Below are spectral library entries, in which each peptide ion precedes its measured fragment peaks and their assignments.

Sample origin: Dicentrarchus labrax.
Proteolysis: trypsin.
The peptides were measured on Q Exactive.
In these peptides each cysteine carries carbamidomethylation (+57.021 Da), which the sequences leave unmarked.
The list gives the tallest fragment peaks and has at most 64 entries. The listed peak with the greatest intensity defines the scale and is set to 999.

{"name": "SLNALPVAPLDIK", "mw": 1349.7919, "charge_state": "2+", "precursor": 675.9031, "mass_to_charge": [110.071, 120.081, 129.102, 136.076, 147.113, 158.092, 169.133, 173.128, 175.119, 183.113, 186.087, 197.128, 201.123, 211.107, 228.134, 229.118, 241.191, 254.150, 260.197, 267.149, 268.165, 269.186, 277.118, 282.144, 295.144, 297.155, 299.171, 315.166, 326.171, 327.168, 341.181, 358.176, 358.208, 367.233, 368.192, 369.176, 375.223, 376.187, 383.229, 386.203, 397.208, 411.260, 424.186, 439.255, 454.265, 471.292, 473.282, 478.301, 481.277, 499.286, 547.325, 575.318, 585.360, 587.325, 593.328, 656.396, 700.409, 706.413, 811.442, 829.451, 852.518, 965.602, 976.519, 1123.588], "ab": [40, 613, 60, 46, 53, 109, 51, 239, 98, 101, 196, 64, 482, 53, 46, 209, 62, 61, 88, 142, 134, 57, 75, 48, 71, 44, 155, 398, 200, 52, 49, 55, 78, 49, 224, 76, 67, 44, 51, 493, 106, 58, 56, 94, 152, 66, 105, 42, 48, 57, 47, 40, 563, 220, 209, 206, 337, 102, 47, 320, 999, 90, 260, 158], "assignment": ["", "", "y1-18", "", "y1", "internal-NA-28", "internal-PV-28", "a2", "", "b2-18", "internal-NA", "internal-PV", "b2", "", "internal-LN", "", "", "", "y2", "", "internal-PVA", "", "", "", "", "b3-18", "internal-LNA", "b3", "internal-PLD", "", "", "", "a4", "", "b4-18", "b4-17", "y3", "", "", "b4", "internal-APLD", "", "", "internal-PLDI", "", "a5", "", "internal-PVAPL", "b5-18", "b5", "", "", "y5", "", "internal-PVAPLD", "y6", "", "", "", "", "y8", "y9", "", ""]}
Conf.: 99%

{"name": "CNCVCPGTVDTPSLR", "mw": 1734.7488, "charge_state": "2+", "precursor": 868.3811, "mass_to_charge": [133.043, 133.865, 134.044, 144.627, 163.954, 174.925, 175.119, 189.469, 222.602, 244.614, 275.081, 286.761, 344.103, 381.632, 435.111, 443.170, 446.405, 465.834, 472.288, 478.995, 499.318, 534.181, 573.334, 755.853, 945.503, 1042.549, 1202.578, 1229.390, 1517.818], "ab": [130, 67, 67, 85, 76, 76, 115, 98, 76, 70, 189, 75, 190, 78, 480, 195, 75, 83, 239, 72, 72, 131, 382, 76, 117, 999, 451, 91, 84], "assignment": ["a1", "", "", "", "", "", "y1", "", "", "", "b2", "", "", "", "b3", "", "", "", "y4", "", "", "b4", "y5", "", "y9", "y10", "y11", "", ""]}
Conf.: 99%

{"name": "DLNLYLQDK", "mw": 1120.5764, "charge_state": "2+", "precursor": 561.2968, "mass_to_charge": [84.045, 84.081, 86.097, 87.056, 88.040, 101.071, 102.055, 110.072, 120.081, 129.102, 130.086, 133.043, 136.076, 138.091, 141.102, 143.118, 147.113, 155.118, 156.102, 157.134, 171.113, 173.128, 175.119, 177.102, 183.113, 185.128, 185.165, 200.139, 201.123, 211.107, 226.118, 228.134, 229.118, 233.129, 235.119, 242.150, 244.092, 244.165, 249.159, 260.197, 261.123, 262.140, 277.154, 322.188, 325.150, 343.161, 357.177, 372.188, 373.171, 390.198, 405.213, 430.215, 456.245, 503.281, 520.239, 534.267, 666.345, 667.301, 774.386, 775.408, 779.428, 780.443, 876.443, 893.474], "ab": [86, 97, 774, 150, 135, 120, 22, 61, 214, 156, 57, 37, 149, 23, 44, 41, 93, 23, 38, 92, 27, 58, 30, 36, 92, 31, 21, 138, 999, 24, 21, 92, 240, 43, 21, 89, 32, 46, 68, 24, 40, 118, 62, 43, 31, 169, 42, 96, 121, 111, 20, 21, 25, 242, 33, 30, 236, 22, 24, 20, 102, 33, 58, 75], "assignment": ["immonium Q-17", "immonium K-17", "immonium L/I", "immonium N", "a1", "immonium Q", "", "", "", "y1-18", "y1-17", "", "immonium Y", "", "", "", "y1", "", "", "", "", "", "", "", "", "", "", "internal-LN-28", "a2", "b2-18", "", "internal-LN", "b2", "", "", "internal-LQ", "internal-QD", "", "internal-LY-28", "", "", "y2", "internal-LY", "", "b3-18", "b3", "internal-LQD", "y3-18", "y3-17", "y3", "internal-YLQ", "", "b4", "y4", "internal-YLQD", "", "y5", "", "", "", "y6", "", "y7-17", "y7"]}
Conf.: 99%

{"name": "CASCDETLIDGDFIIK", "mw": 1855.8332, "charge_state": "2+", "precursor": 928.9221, "mass_to_charge": [129.102, 130.086, 133.043, 136.076, 141.066, 144.566, 147.113, 154.788, 174.384, 175.090, 175.119, 180.679, 185.093, 187.054, 196.772, 197.129, 199.181, 201.124, 204.080, 226.119, 232.075, 256.467, 260.197, 274.122, 298.159, 301.096, 318.177, 319.107, 336.133, 363.097, 373.282, 464.574, 492.142, 501.841, 502.229, 520.239, 520.349, 548.236, 576.154, 661.320, 688.257, 692.397, 714.329, 807.424, 914.438, 919.327, 920.506, 937.345, 957.518, 1026.305, 1033.591, 1126.598, 1134.644, 1148.221, 1171.651, 1239.697, 1263.684, 1284.739, 1378.729, 1379.709, 1431.808, 1625.776, 1648.141, 1770.937], "ab": [266, 126, 251, 348, 233, 130, 300, 93, 117, 134, 115, 91, 145, 140, 131, 133, 120, 105, 588, 191, 536, 127, 358, 129, 111, 124, 95, 365, 114, 154, 175, 104, 127, 95, 134, 160, 484, 377, 122, 224, 118, 381, 352, 999, 143, 141, 615, 122, 262, 130, 349, 168, 409, 142, 284, 111, 135, 145, 108, 134, 101, 132, 112, 126], "assignment": ["y1-18", "y1-17", "a1", "", "", "", "y1", "", "", "", "", "", "", "", "", "", "", "", "a2", "", "b2", "", "y2", "", "", "b3-18", "", "b3", "", "internal-SCD", "y3", "", "internal-SCDE", "", "", "", "y4", "", "b5-18", "", "", "y6", "", "y7", "", "b8-18", "y8", "b8", "", "", "y9", "", "y10", "", "", "", "y11", "", "y12", "", "", "y14", "", ""]}
Conf.: 99%

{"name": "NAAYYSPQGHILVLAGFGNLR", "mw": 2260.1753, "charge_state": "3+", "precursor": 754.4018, "mass_to_charge": [158.093, 159.092, 162.022, 169.061, 175.119, 179.049, 186.087, 187.144, 196.072, 198.087, 201.123, 213.160, 214.082, 215.139, 226.119, 232.093, 240.098, 240.134, 257.124, 285.156, 310.089, 313.151, 327.203, 369.177, 396.189, 414.198, 432.209, 456.294, 459.267, 527.283, 533.283, 606.337, 663.358, 670.295, 733.396, 734.395, 796.458, 810.939, 811.440, 839.974, 840.477, 847.479, 850.955, 859.465, 916.006, 916.509, 921.504, 922.007, 946.546, 953.506, 966.532, 1003.036, 1016.568, 1052.572, 1059.632, 1081.552, 1141.682, 1171.651, 1172.719, 1199.641, 1262.637, 1309.775, 1366.793, 1592.910], "ab": [303, 59, 62, 66, 181, 279, 563, 58, 63, 61, 61, 54, 144, 93, 65, 185, 112, 55, 284, 67, 119, 76, 57, 53, 79, 529, 91, 160, 62, 107, 77, 55, 185, 56, 53, 242, 135, 66, 95, 60, 78, 253, 90, 999, 72, 100, 66, 85, 226, 148, 104, 52, 76, 107, 309, 59, 55, 60, 160, 101, 75, 87, 96, 58], "assignment": ["a2", "", "", "b2-17", "y1", "", "b2", "", "", "", "", "internal-LV", "", "", "internal-PQ", "", "b3-17", "", "b3", "internal-GNL", "", "internal-SPQ", "", "", "", "", "", "", "y4", "", "internal-PQGHI", "y5", "y6", "", "", "y7", "y15^2", "", "", "y16^2", "y16^2 13C", "y8", "", "", "", "", "y17^2", "y17^2 13C", "y9", "", "", "y18^2", "", "", "y10", "", "", "", "y11", "", "", "y12", "y13", ""]}
Conf.: 99%